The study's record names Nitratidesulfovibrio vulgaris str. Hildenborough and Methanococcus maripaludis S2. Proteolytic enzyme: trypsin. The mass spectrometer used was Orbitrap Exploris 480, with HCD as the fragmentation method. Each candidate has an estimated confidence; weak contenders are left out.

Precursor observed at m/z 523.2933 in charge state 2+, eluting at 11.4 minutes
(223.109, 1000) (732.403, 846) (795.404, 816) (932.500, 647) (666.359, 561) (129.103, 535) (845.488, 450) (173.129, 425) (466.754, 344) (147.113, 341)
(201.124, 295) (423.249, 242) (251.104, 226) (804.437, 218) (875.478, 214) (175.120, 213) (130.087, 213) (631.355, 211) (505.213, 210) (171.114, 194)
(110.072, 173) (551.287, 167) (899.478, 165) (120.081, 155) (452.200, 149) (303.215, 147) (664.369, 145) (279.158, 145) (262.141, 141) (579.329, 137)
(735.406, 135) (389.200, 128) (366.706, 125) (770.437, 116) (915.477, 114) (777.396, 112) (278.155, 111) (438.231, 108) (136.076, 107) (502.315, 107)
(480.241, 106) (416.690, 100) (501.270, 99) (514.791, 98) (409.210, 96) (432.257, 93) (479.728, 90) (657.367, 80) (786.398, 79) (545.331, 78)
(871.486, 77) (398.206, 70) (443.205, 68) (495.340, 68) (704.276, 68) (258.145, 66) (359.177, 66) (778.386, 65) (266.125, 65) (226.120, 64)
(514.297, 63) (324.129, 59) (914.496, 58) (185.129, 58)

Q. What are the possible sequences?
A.
#1 LGAFRPQEK, strong

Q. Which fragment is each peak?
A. 147.11 is y_1; 501.27 is y_4; 657.37 is y_5; 804.44 is y_6; 875.48 is y_7; 932.50 is y_8; 466.75 is y_8++; 171.11 is b_2; 770.44 is b_7; 899.48 is b_8; 129.10 is y_1-H2O; 130.09 is y_1-NH3; 258.15 is y_2-H2O; 914.50 is y_8-H2O; 915.48 is y_8-NH3; 871.49 is a_8; 120.08 is immonium F
Probably co-isolated: SYESFEKR (2+, m/z 523.25): 175.12 is y_1; 251.10 is b_2; 303.22 is y_2; 432.26 is y_3; 579.33 is y_4; 666.36 is y_5; 795.40 is y_6